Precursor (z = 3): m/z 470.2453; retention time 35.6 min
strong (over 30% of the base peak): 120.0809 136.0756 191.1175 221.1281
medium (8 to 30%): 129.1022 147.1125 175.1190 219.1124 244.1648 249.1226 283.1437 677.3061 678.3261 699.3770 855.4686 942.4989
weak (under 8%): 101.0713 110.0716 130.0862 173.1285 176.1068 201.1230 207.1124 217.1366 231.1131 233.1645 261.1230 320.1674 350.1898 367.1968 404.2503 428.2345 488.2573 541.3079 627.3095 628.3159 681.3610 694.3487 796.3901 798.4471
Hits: {"AFTFSGVGTHSGIK": "confident"}
PTMs: none | Mass error: -0.4 ppm | Matched intensity: 69% | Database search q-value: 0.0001 | Protein's organism: Toxoplasma gondii | Precursor neutral mass: 1407.714 Da
Peak annotations:
147.1125,y1+
404.2503,y4+
541.3079,y5+
699.3770,y7+
350.1898,y7++
798.4471,y8+
855.4686,y9+
428.2345,y9++
942.4989,y10+
219.1124,b2+
129.1022,y1-H2O+
130.0862,y1-NH3+
681.3610,y7-H2O+
191.1175,a2+
221.1281,int. FT-CO
231.1131,int. FT-H2O
249.1226,int. FT
110.0716,Imm-H
120.0809,Imm-F

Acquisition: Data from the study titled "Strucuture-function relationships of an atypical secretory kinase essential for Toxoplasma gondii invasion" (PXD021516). The biological material was derived from Toxoplasma gondii GT1. Toxoplasma gondii tachyzoites with the rhoptry kinase RON13 knocked down were compared with parental parasites. RON4 was immunoprecipitated and analysed by mass spectrometry to study the RON complex. The study aims to show how RON13 affects phosphorylation and invasion. Digestion: trypsin. The instrument was Q Exactive Plus.